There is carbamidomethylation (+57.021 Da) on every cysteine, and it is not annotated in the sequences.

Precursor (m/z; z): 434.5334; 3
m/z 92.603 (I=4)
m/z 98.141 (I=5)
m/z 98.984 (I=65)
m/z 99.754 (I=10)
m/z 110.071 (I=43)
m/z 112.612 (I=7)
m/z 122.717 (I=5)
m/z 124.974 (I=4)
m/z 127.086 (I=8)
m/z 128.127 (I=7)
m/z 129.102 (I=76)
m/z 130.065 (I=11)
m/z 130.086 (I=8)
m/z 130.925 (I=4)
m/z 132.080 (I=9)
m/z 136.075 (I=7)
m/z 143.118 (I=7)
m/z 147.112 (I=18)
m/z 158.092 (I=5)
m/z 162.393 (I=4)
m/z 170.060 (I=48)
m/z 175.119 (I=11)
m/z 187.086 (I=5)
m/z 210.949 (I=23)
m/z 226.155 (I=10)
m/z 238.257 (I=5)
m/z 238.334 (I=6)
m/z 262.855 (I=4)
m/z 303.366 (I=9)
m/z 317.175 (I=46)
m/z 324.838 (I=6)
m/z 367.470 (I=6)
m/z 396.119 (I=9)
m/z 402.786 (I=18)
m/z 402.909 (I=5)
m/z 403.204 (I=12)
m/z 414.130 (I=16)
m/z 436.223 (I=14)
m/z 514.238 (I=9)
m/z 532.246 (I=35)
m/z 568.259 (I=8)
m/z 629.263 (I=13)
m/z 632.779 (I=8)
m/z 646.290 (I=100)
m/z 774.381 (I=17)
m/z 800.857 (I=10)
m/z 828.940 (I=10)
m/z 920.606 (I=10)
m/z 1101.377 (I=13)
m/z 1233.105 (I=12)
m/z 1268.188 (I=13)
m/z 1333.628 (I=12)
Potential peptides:
  WEDPKNENGGR (confidence 99%)
PTMs: none
Formula: C54H80N18O20
Theoretical neutral mass: 1300.5796 Da
Precursor error: -1.0 ppm
Intensity explained: 26%
Bond coverage: 6 of 10
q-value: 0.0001
Measured neutral mass: 1300.578 Da
Stretches of unproven order: W1-D3, N8-G10
Ions assigned: y1-NH3 158.092, y1 175.119, y4 403.204, y8^2+ 436.223, y5-H2O 514.238, y5 532.246, y6-NH3 629.263, y6 646.290, y7 774.381

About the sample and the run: The sample material stems from Schistosoma mansoni. Conditions of this sample: material: esophageal fragment of adult worm; time: adult, 45 days after mouse infection. Cleaved with trypsin. Acquired on Q Exactive HF.